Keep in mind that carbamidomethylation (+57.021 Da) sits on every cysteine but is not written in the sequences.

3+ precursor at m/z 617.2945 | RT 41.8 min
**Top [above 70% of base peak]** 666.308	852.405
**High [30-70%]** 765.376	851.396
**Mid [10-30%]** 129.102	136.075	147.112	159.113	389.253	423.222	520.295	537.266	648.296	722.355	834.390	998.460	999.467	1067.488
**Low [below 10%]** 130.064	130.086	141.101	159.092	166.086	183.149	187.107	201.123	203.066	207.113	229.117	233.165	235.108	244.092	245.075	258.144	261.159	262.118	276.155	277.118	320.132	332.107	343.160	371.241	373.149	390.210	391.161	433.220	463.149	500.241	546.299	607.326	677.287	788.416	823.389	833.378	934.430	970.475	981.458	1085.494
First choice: KFIMSDEFSVENFEK (prob. 0.99)
Formula: C84H124N18O27S
Mass error: +0.7 ppm
Share of listed intensity explained: 90%
Backbone bonds with an ion: 12 of 14
Order not shown by the fragments: K1-I3
Ions assigned: 147.112: y1, 276.155: y2, 423.222: y3, 537.266: y4, 666.308: y5, 765.376: y6, 852.405: y7, 999.467: y8, 500.241: y8^2, 389.253: b3, 520.295: b4, 607.326: b5, 722.355: b6, 851.396: b7, 998.460: b8, 1085.494: b9, 129.102: y1-H2O, 130.086: y1-NH3, 258.144: y2-H2O, 648.296: y5-H2O, 834.390: y7-H2O, 371.241: b3-H2O, 833.378: b7-H2O, 1067.488: b9-H2O, 159.113: int(SV-CO), 187.107: int(SV), 201.123: int(VE-CO), 203.066: int(SD), 207.113: int(FS-CO), 229.117: int(VE), 233.165: int(FI-CO), 235.108: int(FS), 244.092: int(EN), 245.075: int(DE), 261.159: int(FI), 262.118: int(NF), 277.118: int(EF), 332.107: int(SDE), 343.160: int(VEN), 373.149: int(ENF-H2O), 391.161: int(ENF), 463.149: int(MSDE)

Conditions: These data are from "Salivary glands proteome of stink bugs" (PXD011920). The sample: material: salivary glands (mature females); extract: soluble protein, trypsin digest. Peptides were produced with trypsin as the protease. Instrument used: Q Exactive Plus.